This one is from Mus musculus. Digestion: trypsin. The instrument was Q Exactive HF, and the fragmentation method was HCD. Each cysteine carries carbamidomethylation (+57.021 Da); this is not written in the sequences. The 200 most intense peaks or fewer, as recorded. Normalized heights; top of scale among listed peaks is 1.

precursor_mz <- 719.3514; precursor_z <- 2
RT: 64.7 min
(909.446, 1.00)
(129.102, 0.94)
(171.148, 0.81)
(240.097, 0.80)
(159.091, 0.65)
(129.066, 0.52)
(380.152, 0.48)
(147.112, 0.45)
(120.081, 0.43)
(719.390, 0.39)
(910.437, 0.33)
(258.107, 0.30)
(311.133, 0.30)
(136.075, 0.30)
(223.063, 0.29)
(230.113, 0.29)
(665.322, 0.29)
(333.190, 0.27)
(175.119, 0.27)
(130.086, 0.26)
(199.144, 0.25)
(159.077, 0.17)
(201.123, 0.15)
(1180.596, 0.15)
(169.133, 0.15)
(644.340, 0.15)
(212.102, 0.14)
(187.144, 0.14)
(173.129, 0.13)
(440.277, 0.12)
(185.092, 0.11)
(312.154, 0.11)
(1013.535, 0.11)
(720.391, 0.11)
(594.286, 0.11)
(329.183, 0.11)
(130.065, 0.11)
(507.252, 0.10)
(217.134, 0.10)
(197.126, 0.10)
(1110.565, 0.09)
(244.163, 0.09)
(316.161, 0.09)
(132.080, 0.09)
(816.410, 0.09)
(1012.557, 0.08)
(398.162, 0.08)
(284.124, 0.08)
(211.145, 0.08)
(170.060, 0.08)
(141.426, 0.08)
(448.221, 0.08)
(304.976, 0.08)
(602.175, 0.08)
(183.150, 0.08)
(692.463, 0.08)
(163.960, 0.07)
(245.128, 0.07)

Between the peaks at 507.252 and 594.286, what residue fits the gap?
The observed gap, 87.034, agrees with the residue mass of serine (S), 87.032.

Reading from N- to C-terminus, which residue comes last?
Lysine, i.e. K.

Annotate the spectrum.
mz,ion
147.112,y1
333.190,y2
507.252,y4
594.286,y5
665.322,y6
909.446,y8
1180.596,y11
258.107,b2
129.102,y1-H2O
130.086,y1-NH3
316.161,y2-NH3
240.097,b2-H2O
311.133,b3-H2O
398.162,b4-H2O
230.113,a2
159.077,int. AS
173.129,int. SL-CO
183.150,int. LP-CO
201.123,int. SL
211.145,int. LP
217.134,int. PF-CO
245.128,int. PF
120.081,F immonium
159.091,W immonium

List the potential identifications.
  EQASLPFASSSWK (almost certain)

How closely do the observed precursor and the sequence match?
The calculated m/z is 719.3541, so the error is -3.7 ppm.

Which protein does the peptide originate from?
HEAT repeat-containing protein 6 (Heatr6, Q6P1G0), residues 383 to 395.